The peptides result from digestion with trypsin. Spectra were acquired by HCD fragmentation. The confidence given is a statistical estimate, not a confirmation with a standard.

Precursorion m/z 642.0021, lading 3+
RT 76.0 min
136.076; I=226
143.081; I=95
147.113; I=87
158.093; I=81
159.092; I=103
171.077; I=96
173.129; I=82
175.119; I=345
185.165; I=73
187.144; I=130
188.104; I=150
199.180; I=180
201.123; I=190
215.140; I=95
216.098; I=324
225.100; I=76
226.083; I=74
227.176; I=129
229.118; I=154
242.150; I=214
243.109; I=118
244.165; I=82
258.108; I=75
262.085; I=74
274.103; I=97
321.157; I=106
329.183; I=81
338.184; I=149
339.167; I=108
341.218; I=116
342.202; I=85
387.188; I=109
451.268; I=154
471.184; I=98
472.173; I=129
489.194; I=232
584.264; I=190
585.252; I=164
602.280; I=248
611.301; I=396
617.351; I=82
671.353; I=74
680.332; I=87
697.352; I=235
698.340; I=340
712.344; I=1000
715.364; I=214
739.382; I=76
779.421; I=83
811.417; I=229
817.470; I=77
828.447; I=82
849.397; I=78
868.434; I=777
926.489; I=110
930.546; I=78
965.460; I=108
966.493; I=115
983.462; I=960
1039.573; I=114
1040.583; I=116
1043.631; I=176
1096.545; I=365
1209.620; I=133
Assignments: 175.119 = y1; 338.184 = y2; 451.268 = y3; 611.301 = y4; 712.344 = y5; 811.417 = y6; 868.434 = y7; 983.462 = y8; 1096.545 = y9; 216.098 = b2; 489.194 = b5; 602.280 = b6; 715.364 = b7; 828.447 = b8; 158.093 = y1-NH3; 321.157 = y2-NH3; 965.460 = y8-H2O; 471.184 = b5-H2O; 472.173 = b5-NH3; 584.264 = b6-H2O; 585.252 = b6-NH3; 697.352 = b7-H2O; 698.340 = b7-NH3; 188.104 = a2; 173.129 = internal-VT-CO; 199.180 = internal-IL-CO; 201.123 = internal-VT; 227.176 = internal-IL; 229.118 = internal-DI; 262.085 = internal-TC(+57.02); 274.103 = internal-SAD; 342.202 = internal-DIL; 387.188 = internal-SADI; 136.076 = imm. Y
Hits: {"NTSADILLLDGVTC(+57.02)LYR": 0.99}
Modifications: carbamidomethylation on C14
Formula: C83H138N22O28S
Theoretical neutral mass: 1922.9772 Da
Precursor mass error: +3.8 ppm
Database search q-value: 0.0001
Precursor neutral mass: 1922.984 Da
Order not shown by the fragments: N1-T2, S3-D5